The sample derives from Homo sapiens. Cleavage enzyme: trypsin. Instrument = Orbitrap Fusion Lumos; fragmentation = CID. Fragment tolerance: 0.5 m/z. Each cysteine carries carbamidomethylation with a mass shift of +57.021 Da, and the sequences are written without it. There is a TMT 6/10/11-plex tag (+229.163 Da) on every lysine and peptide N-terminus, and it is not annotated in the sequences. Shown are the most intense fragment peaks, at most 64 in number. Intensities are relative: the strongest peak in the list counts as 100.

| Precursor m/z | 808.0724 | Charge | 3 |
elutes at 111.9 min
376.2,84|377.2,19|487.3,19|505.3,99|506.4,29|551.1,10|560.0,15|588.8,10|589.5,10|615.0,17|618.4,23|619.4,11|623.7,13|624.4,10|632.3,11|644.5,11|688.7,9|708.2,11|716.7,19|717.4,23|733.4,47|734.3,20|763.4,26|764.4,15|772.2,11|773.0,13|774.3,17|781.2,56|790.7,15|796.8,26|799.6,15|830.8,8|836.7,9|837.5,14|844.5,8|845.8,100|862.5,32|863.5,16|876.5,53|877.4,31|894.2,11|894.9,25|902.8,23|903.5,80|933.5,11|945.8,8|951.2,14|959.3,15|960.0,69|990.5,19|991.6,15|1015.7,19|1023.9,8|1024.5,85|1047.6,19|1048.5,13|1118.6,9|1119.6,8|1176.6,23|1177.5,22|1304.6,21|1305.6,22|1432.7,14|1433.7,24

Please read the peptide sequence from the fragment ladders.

A precursor at m/z 808.0724 with charge 3+ means a neutral mass of 2421.195 Da.

From a start of water plus a proton (19.018), the y ions read from the C-terminal end:
y1 376.2: +357.2 = K(+229.16)
y2 505.3: +129.1 = E
y3 618.4: +113.1 = L/I
y4 733.4: +115.0 = D
y5 862.5: +129.1 = E
y6 990.5: +128.0 = Q
y7 1118.6: +128.1 = Q
Last y ion to MH+: 1303.6 = a gap of unknown composition

b-ion ladder, read starting at the N-terminus, from a single proton (1.007):
b 632.3: +631.3 = a gap of unknown composition
b 763.4: +131.1 = M
b 876.5: +113.1 = L/I
b 933.5: +57.0 = G
b 1047.6: +114.1 = N
b 1176.6: +129.0 = E
b 1304.6: +128.0 = Q
b 1432.7: +128.1 = Q

Partial sequence: [631.3 Da]MLGNEQQQEDLEK. L = Leu or Ile.

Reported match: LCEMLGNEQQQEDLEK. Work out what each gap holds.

631.3 Da is (tmt)-LC(cam)E, whose residues add up to 631.320.
Its calculated mass is 2421.192 Da, and the precursor gives 2421.195.

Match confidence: high, 99%
What each peak is:
y1 376.2
y2 505.3
y3 618.4
y4 733.4
y5 862.5
y6 990.5
y7 1118.6
y7²⁺ 560.0
y8²⁺ 623.7
b3 632.3
b4 763.4
b5 876.5
b6 933.5
b7 1047.6
b8 1176.6
b8²⁺ 588.8
b9 1304.6
b10 1432.7
b11²⁺ 781.2
b12²⁺ 845.8
b13²⁺ 902.8
b15²⁺ 1023.9
y2-H2O 487.3
y5-H2O 844.5
y1+i 377.2
y2+i 506.4
y3+i 619.4
y4+i 734.3
b4+i 764.4
y5+i 863.5
b5+i 877.4
y6+i 991.6
b7+i 1048.5
y7+i 1119.6